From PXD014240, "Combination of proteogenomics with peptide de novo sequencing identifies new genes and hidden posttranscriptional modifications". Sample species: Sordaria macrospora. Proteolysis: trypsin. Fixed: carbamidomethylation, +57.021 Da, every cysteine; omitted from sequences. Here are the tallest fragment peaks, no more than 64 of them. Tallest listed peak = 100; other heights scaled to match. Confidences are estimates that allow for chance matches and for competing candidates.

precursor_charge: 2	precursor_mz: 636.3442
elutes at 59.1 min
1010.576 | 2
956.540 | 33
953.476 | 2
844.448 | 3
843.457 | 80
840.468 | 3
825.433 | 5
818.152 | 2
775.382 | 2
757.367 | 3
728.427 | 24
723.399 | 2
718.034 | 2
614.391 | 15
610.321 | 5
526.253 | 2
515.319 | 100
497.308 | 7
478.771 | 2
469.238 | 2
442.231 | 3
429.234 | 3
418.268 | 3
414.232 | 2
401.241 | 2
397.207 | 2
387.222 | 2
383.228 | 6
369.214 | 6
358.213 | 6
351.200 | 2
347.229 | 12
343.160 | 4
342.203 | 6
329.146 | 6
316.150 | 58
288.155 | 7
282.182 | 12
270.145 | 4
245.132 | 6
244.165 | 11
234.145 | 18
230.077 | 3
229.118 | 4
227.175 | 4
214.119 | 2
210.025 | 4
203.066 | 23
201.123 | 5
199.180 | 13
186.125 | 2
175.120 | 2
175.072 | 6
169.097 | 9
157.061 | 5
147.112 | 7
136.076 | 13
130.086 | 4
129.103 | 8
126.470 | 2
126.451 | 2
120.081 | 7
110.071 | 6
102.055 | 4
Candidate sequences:
- SDLLDNVPALSK | 99%
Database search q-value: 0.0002
Protein: V-type proton ATPase subunit H (SMACR_04272, A0A8S9A232)
Specificity: one end was not made by the enzyme
Residues the ladder does not order: S1-D2
Peak assignments: y1-H2O = 129.103, y1-NH3 = 130.086, y1 = 147.112, internal-PA = 169.097, a2 = 175.072, internal-NV-CO = 186.125, internal-LL-CO = 199.180, internal-LS = 201.123, b2 = 203.066, internal-NV = 214.119, internal-LL = 227.175, internal-DL = 229.118, internal-DN = 230.077, y2 = 234.145, internal-PAL = 282.182, a3 = 288.155, b3 = 316.150, internal-DNV = 329.146, internal-DLL = 342.203, internal-LDN = 343.160, y3 = 347.229, internal-PALS = 369.214, y4-NH3 = 401.241, y4 = 418.268, b4 = 429.234, internal-LDNV = 442.231, y9++ = 478.771, y5-H2O = 497.308, y5 = 515.319, b5-H2O = 526.253, y6 = 614.391, y7 = 728.427, b7 = 757.367, y8 = 843.457, y9 = 956.540